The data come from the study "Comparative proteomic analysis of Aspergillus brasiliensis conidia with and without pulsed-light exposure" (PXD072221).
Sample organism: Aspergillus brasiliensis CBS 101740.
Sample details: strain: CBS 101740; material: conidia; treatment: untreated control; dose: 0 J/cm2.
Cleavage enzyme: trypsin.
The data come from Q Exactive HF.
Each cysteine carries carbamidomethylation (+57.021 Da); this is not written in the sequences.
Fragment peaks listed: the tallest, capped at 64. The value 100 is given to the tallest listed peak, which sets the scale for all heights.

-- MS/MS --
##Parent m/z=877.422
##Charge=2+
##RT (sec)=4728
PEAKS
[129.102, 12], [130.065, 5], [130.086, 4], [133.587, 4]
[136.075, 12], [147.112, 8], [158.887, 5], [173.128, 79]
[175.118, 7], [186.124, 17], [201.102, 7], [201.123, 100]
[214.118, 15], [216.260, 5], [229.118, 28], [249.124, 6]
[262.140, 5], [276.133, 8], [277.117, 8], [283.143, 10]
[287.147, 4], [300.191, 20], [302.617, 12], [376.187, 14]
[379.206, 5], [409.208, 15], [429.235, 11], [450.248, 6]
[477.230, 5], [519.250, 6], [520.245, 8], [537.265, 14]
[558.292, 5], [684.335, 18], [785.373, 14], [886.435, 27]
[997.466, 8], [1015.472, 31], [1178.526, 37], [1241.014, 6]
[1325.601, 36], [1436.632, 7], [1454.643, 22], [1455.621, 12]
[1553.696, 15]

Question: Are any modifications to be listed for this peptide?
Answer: No, there is none to report.

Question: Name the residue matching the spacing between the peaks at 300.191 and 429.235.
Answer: The two peaks differ by 129.044; this matches glutamate (E), residue mass 129.043.

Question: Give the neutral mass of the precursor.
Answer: 1752.829 Da; that is (m/z − 1.00728) times 2.

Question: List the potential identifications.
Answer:
- TVVEFYETTFQFDK (very strong)

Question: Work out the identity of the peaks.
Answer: {"b2": 201.123, "a2": 173.128, "y9": 1178.526, "y10": 1325.601, "y8": 1015.472, "int VE": 229.118, "y7": 886.435, "y11": 1454.643, "b3": 300.191, "y5": 684.335, "y3": 409.208, "y4": 537.265, "int VEF": 376.187, "y1-18": 129.102, "imm. Y": 136.075, "b4": 429.235, "y8-18": 997.466, "int EF": 277.117, "y1": 147.112, "int FQ": 276.133, "y11-18": 1436.632, "int TF": 249.124, "y4-18": 519.250, "b5-18": 558.292, "y2": 262.140, "y1-17": 130.086}